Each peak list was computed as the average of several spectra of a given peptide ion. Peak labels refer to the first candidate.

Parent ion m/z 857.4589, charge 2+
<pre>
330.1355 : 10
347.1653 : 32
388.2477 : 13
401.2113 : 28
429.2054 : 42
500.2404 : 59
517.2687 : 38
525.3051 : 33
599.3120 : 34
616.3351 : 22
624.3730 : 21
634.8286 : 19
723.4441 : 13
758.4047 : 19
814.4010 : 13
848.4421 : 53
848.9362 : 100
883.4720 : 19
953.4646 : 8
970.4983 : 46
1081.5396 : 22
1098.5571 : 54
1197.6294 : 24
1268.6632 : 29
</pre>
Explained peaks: 388.2477 [y3]; 525.3051 [y4]; 624.3730 [y5]; 723.4441 [y6]; 883.4720 [y7]; 970.4983 [y8]; 1098.5571 [y9]; 1197.6294 [y10]; 599.3120 [y10(2+)]; 1268.6632 [y11]; 634.8286 [y11(2+)]; 347.1653 [b3]; 517.2687 [b5]; 616.3351 [b6]; 953.4646 [y8-NH3]; 1081.5396 [y9-NH3]; 330.1355 [b3-NH3]; 429.2054 [b4-NH3]; 500.2404 [b5-NH3]; 814.4010 [b8-NH3]; 848.4421 [precursor-H2O(2+)]; 848.9362 [precursor-NH3(2+)]
Match: QAFVAVQSC(+57.02)VVHLQK (0.99)
Mods: carbamidomethylation on C9; Elemental formula: C76H124N22O21S; Monoisotopic mass: 1712.9032 Da; Matched intensity: 94%

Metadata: Source organism: Zea mays. Fragmentation method: CID.